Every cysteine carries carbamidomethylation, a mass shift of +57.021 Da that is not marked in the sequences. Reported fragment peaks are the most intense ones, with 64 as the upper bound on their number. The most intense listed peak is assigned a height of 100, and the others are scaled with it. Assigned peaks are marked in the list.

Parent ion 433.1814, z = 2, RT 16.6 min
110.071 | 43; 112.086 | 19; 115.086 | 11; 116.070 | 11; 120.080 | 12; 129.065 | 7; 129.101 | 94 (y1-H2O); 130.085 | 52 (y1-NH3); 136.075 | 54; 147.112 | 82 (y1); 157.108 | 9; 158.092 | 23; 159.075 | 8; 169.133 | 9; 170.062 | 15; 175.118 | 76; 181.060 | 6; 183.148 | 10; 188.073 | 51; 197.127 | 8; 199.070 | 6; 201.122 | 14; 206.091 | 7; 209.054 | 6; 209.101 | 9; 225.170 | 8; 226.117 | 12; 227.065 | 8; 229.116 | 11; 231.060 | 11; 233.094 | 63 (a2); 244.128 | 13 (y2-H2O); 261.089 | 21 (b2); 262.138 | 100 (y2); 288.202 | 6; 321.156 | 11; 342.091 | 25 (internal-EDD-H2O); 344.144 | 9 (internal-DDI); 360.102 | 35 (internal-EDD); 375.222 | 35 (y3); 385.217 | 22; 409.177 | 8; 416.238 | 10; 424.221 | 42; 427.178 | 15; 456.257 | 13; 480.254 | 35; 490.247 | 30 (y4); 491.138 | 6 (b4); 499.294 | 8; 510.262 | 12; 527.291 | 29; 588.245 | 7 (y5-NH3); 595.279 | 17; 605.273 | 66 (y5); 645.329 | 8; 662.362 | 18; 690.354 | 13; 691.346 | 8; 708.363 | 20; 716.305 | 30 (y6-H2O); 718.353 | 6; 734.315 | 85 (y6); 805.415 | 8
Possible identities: {"MEDDIDK": "very strong"}
Modified residues: none; Formula: C34H56N8O16S; Theoretical neutral mass: 864.3535 Da; Precursor mass error: -6.1 ppm; Taxon: Homo sapiens; Neutral mass: 864.348 Da

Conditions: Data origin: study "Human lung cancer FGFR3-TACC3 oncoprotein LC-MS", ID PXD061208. Material from Homo sapiens was analysed. Recorded for this sample: strain: A549; material: cell lysate immunoprecipitate; extract: anti-FLAG immunoprecipitation. The protease here was trypsin. Peptides were fragmented with HCD and the spectra were recorded on Orbitrap Exploris 480.